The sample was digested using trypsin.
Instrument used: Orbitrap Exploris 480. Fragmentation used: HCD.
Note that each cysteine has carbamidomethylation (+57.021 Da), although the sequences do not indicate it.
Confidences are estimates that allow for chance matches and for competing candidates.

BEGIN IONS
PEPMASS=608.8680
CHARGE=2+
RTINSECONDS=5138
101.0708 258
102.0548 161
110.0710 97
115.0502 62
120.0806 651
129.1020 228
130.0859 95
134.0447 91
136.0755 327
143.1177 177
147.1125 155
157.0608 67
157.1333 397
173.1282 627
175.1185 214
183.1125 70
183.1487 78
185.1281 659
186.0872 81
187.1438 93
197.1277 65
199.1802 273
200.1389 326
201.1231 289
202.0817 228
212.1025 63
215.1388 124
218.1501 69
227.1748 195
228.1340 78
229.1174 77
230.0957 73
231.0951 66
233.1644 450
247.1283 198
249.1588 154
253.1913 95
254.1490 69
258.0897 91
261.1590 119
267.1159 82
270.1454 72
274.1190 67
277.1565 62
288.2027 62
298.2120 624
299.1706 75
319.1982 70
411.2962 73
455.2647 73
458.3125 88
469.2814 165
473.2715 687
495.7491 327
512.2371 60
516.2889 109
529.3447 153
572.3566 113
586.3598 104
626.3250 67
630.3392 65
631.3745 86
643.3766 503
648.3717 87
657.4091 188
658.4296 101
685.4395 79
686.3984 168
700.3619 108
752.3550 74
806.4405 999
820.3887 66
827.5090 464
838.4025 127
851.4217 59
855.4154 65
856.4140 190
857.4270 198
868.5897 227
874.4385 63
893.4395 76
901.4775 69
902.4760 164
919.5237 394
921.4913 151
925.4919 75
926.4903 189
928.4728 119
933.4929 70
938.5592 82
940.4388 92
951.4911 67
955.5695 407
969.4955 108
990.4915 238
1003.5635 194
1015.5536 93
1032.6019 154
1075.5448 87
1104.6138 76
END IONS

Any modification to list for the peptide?
No, none to report.

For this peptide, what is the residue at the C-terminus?
Residue: lysine (K).

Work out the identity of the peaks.
147.1125: y1 +K; 218.1501: y2 +A; 319.1982: y3 +T; 473.2715: y5 +PG; 586.3598: y6 +L; 643.3766: y7 +G; 806.4405: y8 +Y; 919.5237: y9 +L; 1032.6019: y10 +L; 185.1281: b2 +AL; 298.2120: b3 +L; 411.2962: b4 +L; 631.3745: b6 +YG; 129.1020: y1-H2O; 130.0859: y1-NH3; 200.1389: y2-H2O; 201.1231: y2-NH3; 455.2647: y5-H2O; 157.1333: a2; 136.0755: imm. Y

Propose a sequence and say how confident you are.
ALLLYGLPGTAK [0.99]

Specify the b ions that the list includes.
b2, b3, b4 and b6.

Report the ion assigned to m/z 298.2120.
The peak at m/z 298.2120 is assigned to b3, which represents the first 3 residues (ALL), charge 1+.